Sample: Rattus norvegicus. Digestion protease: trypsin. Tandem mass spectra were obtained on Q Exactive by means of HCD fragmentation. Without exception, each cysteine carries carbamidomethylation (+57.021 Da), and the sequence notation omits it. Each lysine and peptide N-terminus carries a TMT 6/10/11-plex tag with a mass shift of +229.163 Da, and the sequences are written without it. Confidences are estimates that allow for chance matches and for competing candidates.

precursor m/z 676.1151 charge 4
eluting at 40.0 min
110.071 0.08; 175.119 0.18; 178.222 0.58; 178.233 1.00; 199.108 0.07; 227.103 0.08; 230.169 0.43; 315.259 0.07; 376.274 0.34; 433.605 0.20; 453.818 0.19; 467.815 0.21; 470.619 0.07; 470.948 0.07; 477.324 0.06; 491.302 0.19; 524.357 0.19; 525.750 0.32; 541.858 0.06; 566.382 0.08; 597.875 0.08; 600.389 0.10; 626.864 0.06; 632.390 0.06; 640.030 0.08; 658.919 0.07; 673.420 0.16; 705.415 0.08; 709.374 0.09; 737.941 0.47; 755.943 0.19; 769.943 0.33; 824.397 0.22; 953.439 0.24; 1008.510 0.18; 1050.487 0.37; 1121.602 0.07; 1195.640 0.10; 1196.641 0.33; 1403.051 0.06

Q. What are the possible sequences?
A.
- IKPHLM(ox)SQELPEDW(diox)DK 0.90

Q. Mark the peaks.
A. imm(H) (110.071), tag ion (230.169), a1 (315.259), y1 (376.274), b4++ (467.815), b8+++ (470.619), y2 (491.302), b5++ (524.357), y6++ (525.750), b6++ (597.875), b7-H2O++ (632.390), b8++ (705.415), y3 (709.374), b9++ (769.943), y4 (824.397), y5 (953.439), y6 (1050.487)

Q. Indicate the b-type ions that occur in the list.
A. b4, b5, b6, b8 and b9.